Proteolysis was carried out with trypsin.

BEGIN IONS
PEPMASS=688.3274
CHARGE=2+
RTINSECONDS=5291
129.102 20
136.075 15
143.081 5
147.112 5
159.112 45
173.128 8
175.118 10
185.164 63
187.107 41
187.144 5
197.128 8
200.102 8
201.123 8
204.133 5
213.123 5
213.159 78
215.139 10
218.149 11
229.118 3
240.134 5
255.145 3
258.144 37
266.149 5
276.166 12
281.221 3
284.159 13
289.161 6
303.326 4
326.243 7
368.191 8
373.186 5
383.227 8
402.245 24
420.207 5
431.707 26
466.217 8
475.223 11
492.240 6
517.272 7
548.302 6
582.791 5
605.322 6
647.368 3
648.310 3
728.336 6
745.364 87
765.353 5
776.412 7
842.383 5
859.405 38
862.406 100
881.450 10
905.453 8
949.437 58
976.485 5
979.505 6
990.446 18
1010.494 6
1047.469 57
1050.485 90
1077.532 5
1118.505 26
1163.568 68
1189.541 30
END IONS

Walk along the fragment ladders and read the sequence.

The precursor's neutral mass is 1374.640 Da, given m/z 688.3274 and charge 2+.

y series | from C-terminus | start H2O + H+ (19.018):
y1 175.118: +156.100 = R
y2 289.161: +114.043 = N
y3 402.245: +113.084 = L/I
y4 517.272: +115.027 = D
y5 648.310: +131.038 = M
y6 745.364: +97.054 = P
y7 859.405: +114.041 = N
y8 990.446: +131.041 = M
y9 1047.469: +57.023 = G
y10 1118.505: +71.036 = A
y11 1189.541: +71.036 = A
End of the y ladder to MH+: 186.11 = maybe S + V; order not shown

b ladder (N-terminus first), start = proton (1.007):
b2 187.107: +186.100 = maybe S + V; order not shown
b3 258.144: +71.037 = A
b ion 728.336: +470.192 = an unresolved gap

From these steps alone: <gap 186.100>AAGMNPMDLNR. L stands for leucine or isoleucine, which have the same mass.

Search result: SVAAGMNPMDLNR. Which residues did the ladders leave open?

186.100: SV, 186.100 by calculation
Total: 1374.638 Da calculated, 1374.640 Da from the precursor.

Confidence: 99%
Peaks accounted for: 159.112 (a2); 175.118 (y1); 187.107 (b2); 200.102 (int. AAG); 240.134 (b3-H2O); 258.144 (b3); 289.161 (y2); 368.191 (b5-H2O); 373.186 (y6++); 402.245 (y3); 517.272 (y4); 648.310 (y5); 728.336 (b8); 745.364 (y6); 842.383 (y7-NH3); 859.405 (y7); 990.446 (y8); 1047.469 (y9); 1118.505 (y10); 1189.541 (y11)